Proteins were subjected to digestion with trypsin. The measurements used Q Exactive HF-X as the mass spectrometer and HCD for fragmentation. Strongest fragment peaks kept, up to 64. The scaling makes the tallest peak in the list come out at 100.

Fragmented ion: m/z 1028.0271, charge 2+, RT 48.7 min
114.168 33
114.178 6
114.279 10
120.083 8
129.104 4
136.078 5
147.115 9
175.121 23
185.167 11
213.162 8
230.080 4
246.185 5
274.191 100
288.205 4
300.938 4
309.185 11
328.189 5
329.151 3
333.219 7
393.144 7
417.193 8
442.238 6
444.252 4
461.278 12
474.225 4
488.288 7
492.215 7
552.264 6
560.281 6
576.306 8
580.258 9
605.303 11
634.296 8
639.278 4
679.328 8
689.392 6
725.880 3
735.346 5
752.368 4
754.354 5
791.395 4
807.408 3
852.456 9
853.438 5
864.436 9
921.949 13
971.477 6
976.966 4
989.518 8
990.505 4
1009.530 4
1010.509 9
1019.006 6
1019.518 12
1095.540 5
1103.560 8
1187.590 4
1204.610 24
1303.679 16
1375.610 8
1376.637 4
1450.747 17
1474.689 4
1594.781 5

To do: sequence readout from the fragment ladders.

Precursor record: m/z 1028.0271 | charge 2+ | neutral mass 2054.040 Da.

Here is the y series, read from the C-terminus and starting from water plus a proton (19.018):
y1 147.115: +128.097 = K
y2 246.185: +99.070 = V
y3 333.219: +87.034 = S
y4 461.278: +128.059 = Q
y5 576.306: +115.028 = D
y6 689.392: +113.086 = L/I
y7 852.456: +163.064 = Y
y8 989.518: +137.062 = H
y9 1103.560: +114.042 = N
y10 1204.610: +101.050 = T
y11 1303.679: +99.069 = V
y12 1450.747: +147.068 = F
From the last y ion up to MH+: 604.30 = a gap, left open

b fragments, read from the N-terminus, starting with one proton (1.007):
b2 213.162: +212.155 = maybe L/I + V; order not shown
b3 328.189: +115.027 = D
b4 442.238: +114.049 = N
b5 605.303: +163.065 = Y
b6 752.368: +147.065 = F

From these steps alone: [gap 212.155]DNYFVTNHYLDQSVK. Any L could be I.

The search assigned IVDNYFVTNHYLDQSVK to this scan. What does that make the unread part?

- IV: calculated 212.152, observed 212.155
Peptide mass: 2054.011 Da (calculated).

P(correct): 0.99
Peak labels: 120.083 immonium F | 129.104 y1-H2O | 136.078 immonium Y | 147.115 y1 | 185.167 a2 | 213.162 b2 | 230.080 internal-DN | 246.185 y2 | 328.189 b3 | 329.151 internal-VDN | 333.219 y3 | 393.144 internal-DNY | 442.238 b4 | 444.252 y4-NH3 | 461.278 y4 | 492.215 internal-VDNY | 576.306 y5 | 605.303 b5 | 689.392 y6 | 725.880 y12 2+ | 735.346 b6-NH3 | 752.368 b6 | 807.408 y13 2+ | 852.456 y7 | 864.436 y14 2+ | 921.949 y15 2+ | 971.477 y16 2+ | 989.518 y8 | 1019.518 precursor-NH3 2+ | 1103.560 y9 | 1187.590 y10-NH3 | 1204.610 y10 | 1303.679 y11 | 1450.747 y12 | 1594.781 b13